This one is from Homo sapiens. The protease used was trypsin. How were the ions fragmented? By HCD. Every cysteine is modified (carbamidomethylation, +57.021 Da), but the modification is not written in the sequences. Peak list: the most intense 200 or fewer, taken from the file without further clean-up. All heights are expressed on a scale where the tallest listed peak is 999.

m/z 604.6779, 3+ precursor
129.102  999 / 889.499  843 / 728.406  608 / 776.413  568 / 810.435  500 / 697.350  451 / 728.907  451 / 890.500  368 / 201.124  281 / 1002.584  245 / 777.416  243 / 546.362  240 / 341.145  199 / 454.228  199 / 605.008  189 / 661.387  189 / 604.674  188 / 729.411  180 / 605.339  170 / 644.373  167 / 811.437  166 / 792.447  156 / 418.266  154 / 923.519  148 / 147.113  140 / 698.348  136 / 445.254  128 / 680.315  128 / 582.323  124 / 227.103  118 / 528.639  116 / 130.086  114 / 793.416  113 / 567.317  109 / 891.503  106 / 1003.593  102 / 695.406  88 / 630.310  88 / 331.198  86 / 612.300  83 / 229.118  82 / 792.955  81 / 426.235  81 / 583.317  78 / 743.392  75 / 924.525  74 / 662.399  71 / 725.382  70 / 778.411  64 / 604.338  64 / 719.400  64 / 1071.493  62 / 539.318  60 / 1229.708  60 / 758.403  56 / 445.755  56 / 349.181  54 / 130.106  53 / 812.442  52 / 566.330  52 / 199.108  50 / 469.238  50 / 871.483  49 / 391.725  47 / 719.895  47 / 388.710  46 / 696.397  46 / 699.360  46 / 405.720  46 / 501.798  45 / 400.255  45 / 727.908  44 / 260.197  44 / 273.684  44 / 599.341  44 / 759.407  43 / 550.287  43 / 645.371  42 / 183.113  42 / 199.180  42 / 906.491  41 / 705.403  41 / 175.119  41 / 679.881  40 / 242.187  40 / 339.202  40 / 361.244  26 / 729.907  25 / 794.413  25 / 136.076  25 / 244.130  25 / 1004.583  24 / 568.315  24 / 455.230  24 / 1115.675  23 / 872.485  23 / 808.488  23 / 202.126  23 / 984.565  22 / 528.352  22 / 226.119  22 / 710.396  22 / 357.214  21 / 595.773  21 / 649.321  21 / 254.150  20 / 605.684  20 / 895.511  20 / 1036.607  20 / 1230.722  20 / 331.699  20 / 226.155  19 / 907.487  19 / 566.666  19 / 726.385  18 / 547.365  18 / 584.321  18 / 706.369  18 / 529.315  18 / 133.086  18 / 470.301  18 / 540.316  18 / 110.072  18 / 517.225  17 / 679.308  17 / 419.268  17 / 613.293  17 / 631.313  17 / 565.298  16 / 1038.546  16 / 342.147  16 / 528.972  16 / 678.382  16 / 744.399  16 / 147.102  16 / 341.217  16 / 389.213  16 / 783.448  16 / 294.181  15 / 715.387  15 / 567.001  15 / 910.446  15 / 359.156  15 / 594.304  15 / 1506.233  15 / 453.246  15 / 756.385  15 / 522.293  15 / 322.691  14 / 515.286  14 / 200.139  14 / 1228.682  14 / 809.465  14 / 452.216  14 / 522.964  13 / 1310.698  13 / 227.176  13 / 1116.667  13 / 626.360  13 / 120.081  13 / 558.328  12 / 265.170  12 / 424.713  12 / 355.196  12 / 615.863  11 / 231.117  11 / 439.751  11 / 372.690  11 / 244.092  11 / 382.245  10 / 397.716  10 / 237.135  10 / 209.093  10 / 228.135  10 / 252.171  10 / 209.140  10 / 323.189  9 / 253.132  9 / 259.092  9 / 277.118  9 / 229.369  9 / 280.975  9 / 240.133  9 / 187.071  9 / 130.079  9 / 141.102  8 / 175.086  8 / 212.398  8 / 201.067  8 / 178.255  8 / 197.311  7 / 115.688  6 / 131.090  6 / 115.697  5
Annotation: [(147.113, "y1 +K"), (260.197, "y2 +I"), (361.244, "y3 +T"), (418.266, "y4 +G"), (546.362, "y5 +K"), (273.684, "y5(2+)"), (661.387, "y6 +D"), (331.198, "y6(2+)"), (776.413, "y7 +D"), (388.710, "y7(2+)"), (889.499, "y8 +I"), (445.254, "y8(2+)"), (1002.584, "y9 +L"), (501.798, "y9(2+)"), (1115.675, "y10 +L"), (1229.708, "y11 +N"), (679.881, "y12(2+) +Q[Deamidated]"), (728.406, "y13(2+) +P"), (792.447, "y14(2+) +K"), (528.639, "y14(3+)"), (566.330, "y15(3+) +L"), (229.118, "b2 +DL"), (357.214, "b3 +K"), (697.350, "b6 +PQ[Deamidated]N"), (349.181, "b6(2+)"), (810.435, "b7 +L"), (405.720, "b7(2+)"), (923.519, "b8 +L"), (1036.607, "b9 +I"), (129.102, "y1-H2O"), (130.086, "y1-NH3"), (242.187, "y2-H2O"), (400.255, "y4-H2O"), (528.352, "y5-H2O"), (265.170, "y5-NH3(2+)"), (758.403, "y7-H2O"), (871.483, "y8-H2O"), (984.565, "y9-H2O"), (719.400, "y13-H2O(2+)"), (783.448, "y14-H2O(2+)"), (339.202, "b3-H2O"), (565.298, "b5-H2O"), (793.416, "b7-NH3"), (906.491, "b8-NH3"), (567.317, "b10-H2O(2+)"), (201.124, "a2"), (604.674, "parent(3+)"), (199.108, "int PQ[Deamidated]-CO"), (199.180, "int LL-CO"), (200.139, "int NL-CO"), (226.155, "int KP"), (227.103, "int PQ[Deamidated]"), (227.176, "int LL"), (228.135, "int NL"), (244.092, "int Q[Deamidated]N"), (244.130, "int DK"), (341.145, "int PQ[Deamidated]N"), (341.217, "int NLL"), (355.196, "int KPQ[Deamidated]"), (359.156, "int DDK"), (454.228, "int PQ[Deamidated]NL"), (469.238, "int KPQ[Deamidated]N"), (130.106, "y1-H2O M+1"), (131.090, "y1-NH3 M+1"), (202.126, "a2 M+1"), (331.699, "y6(2+) M+1"), (342.147, "int PQ[Deamidated]N M+1"), (389.213, "y7(2+) M+1"), (419.268, "y4 M+1"), (445.755, "y8(2+) M+1"), (455.230, "int PQ[Deamidated]NL M+1"), (528.972, "y14(3+) M+1"), (547.365, "y5 M+1"), (566.666, "y15(3+) M+1"), (567.001, "y15(3+) M+2"), (605.008, "parent(3+) M+1"), (605.339, "parent(3+) M+2"), (698.348, "b6 M+1"), (719.895, "y13-H2O(2+) M+1"), (728.907, "y13(2+) M+1"), (729.411, "y13(2+) M+2"), (729.907, "y13(2+) M+3"), (759.407, "y7-H2O M+1"), (777.416, "y7 M+1"), (792.955, "y14(2+) M+1"), (794.413, "b7-NH3 M+1"), (811.437, "b7 M+1"), (812.442, "b7 M+2"), (872.485, "y8-H2O M+1"), (890.500, "y8 M+1"), (891.503, "y8 M+2"), (907.487, "b8-NH3 M+1"), (924.525, "b8 M+1"), (1003.593, "y9 M+1"), (1230.722, "y11 M+1")]
Top candidate: DLKPQ[Deamidated]NLLIDDKGTIK (0.75); else DLKPQN[Deamidated]LLIDDKGTIK (0.20)
Same sequence; the site is what is uncertain.
From protein: Cyclin-dependent kinase 1 (CDK1, P06493); Position in protein: 128-143; Measured neutral mass: 1811.012 Da